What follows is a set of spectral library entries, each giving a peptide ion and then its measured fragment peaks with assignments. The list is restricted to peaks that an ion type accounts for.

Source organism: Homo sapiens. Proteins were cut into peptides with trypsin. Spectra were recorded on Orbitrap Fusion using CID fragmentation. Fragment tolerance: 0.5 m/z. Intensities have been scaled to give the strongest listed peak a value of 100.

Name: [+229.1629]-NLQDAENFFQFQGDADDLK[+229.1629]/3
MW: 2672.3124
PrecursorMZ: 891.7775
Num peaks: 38
376.19 79 y1
489.35 22 y2
581.16 43 b8^2+
585.24 19 b3
604.27 29 y3
619.36 40 y9^2+
654.73 29 b9^2+
683.26 18 y10^2+ or b4-NH3
700.27 14 b4
718.64 27 b10^2+
719.28 40 y4
720.22 15 y4 M+1
771.32 18 b5
790.24 23 y5
792.29 100 b11^2+
830.43 14 y12^2+
884.91 15 b13^2+
900.30 34 b6
905.36 27 y6
906.47 14 y6 M+1
942.37 26 b14^2+
962.44 69 y7
963.34 18 y7 M+1
968.97 19 b15-H2O^2+
977.96 28 b15^2+
1014.30 25 b7
1090.29 30 y8
1093.12 39 b17^2+
1149.26 60 b18^2+
1161.44 71 b8
1237.56 21 y9
1308.58 51 b9
1309.58 22 b9 M+1
1365.68 19 y10
1436.55 50 b10
1437.57 24 b10 M+1
1583.60 20 b11
1584.58 17 b11 M+1
Match confidence: very strong

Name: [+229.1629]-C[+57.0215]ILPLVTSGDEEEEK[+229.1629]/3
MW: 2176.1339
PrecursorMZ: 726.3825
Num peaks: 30
376.17 100 y1
377.22 14 y1 M+1
487.24 14 y2-H2O
503.27 23 b2
505.25 86 y2
513.66 48 b7^2+
548.39 48 b8-H2O^2+
616.34 95 b3
626.71 18 y9^2+
634.31 58 y3
635.29 21 y3 M+1
643.31 15 b10^2+
685.37 14 a4
707.60 31 b11^2+
745.35 20 y4-H2O
763.23 53 y4
772.32 32 b12^2+
826.43 29 b5
827.41 20 b5 M+1
837.06 29 b13^2+
892.37 23 y5
901.41 35 b14^2+
925.50 92 b6
926.52 35 b6 M+1
1007.42 24 y6
1026.58 43 b7
1027.58 20 b7 M+1
1064.34 26 y7
1065.43 15 y7 M+1
1252.48 16 y9
Match confidence: very strong

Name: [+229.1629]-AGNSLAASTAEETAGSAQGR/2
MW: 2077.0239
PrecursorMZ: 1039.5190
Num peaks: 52
360.03 13 y3
431.24 13 y4
472.25 26 b3
531.33 25 a4
558.23 16 y6-NH3
559.27 37 b4
575.15 23 y6
644.41 26 a5
646.41 23 y7
672.31 59 b5
715.40 14 a6
743.31 77 b6
747.29 65 y8
786.32 13 a7
814.46 62 b7
873.48 13 a8
876.35 48 y9
877.38 14 y9 M+1
901.48 40 b8
974.38 13 a9
984.56 29 b9-H2O
1002.43 34 b9
1005.32 29 y10
1006.51 14 y10 M+1
1030.67 72 precursor-H2O^2+
1055.51 18 b10-H2O
1073.48 24 b10
1076.43 42 y11
1177.57 49 y12
1202.55 51 b11
1203.52 14 b11 M+1
1264.54 92 y13
1265.56 14 y13 M+1
1331.54 63 b12
1332.65 17 b12 M+1
1335.60 76 y14
1336.51 14 y14 M+1
1406.59 100 y15
1407.58 30 y15 M+1
1432.68 36 b13
1503.73 23 b14
1519.61 33 y16
1520.73 16 y16 M+1
1560.81 20 b15
1606.67 29 y17
1607.65 13 y17 M+1
1647.75 25 b16
1648.90 13 b16 M+1
1720.68 14 y18
1777.82 28 y19
1778.82 13 y19 M+1
1846.90 20 b18
Match confidence: very strong